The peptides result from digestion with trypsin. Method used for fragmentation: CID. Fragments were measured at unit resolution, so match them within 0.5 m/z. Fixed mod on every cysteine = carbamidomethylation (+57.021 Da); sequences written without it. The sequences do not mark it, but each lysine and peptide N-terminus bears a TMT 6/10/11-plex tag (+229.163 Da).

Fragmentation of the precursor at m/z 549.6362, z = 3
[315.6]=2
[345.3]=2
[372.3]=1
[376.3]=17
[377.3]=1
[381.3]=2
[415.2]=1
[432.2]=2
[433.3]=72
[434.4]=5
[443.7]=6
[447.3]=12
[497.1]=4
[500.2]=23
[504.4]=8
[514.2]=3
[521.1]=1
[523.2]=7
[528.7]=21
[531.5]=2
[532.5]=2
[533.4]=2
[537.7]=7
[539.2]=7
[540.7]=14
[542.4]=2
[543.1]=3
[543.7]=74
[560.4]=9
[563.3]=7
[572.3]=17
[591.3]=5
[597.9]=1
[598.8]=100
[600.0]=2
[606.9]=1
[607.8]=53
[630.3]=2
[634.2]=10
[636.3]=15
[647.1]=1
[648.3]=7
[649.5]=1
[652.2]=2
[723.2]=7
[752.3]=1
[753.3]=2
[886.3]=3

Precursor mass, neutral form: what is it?
It comes to 1645.887 Da, via (m/z − 1.00728) × 3.

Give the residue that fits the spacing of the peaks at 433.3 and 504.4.
A difference of 71.1 is observed; it matches alanine (A), residue mass 71.0.

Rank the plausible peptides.
MPNDQALGSAGK
Confidence in the match: confident

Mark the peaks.
y1+ +K = 376.3, y2+ +G = 433.3, y3+ +A = 504.4, y4+ +S = 591.3, y5+ +G = 648.3, b3+ +MPN = 572.3, b6+ +DQA = 886.3, b6++ = 443.7, b7++ +L = 500.2, b8++ +G = 528.7, b10++ +SA = 607.8, b11++ +G = 636.3, y5-H2O+ = 630.3, b9-H2O++ = 563.3, b10-H2O++ = 598.8, precursor-H2O+++ = 543.7, y1+ M+1 = 377.3, y2+ M+1 = 434.4, y5+ M+1 = 649.5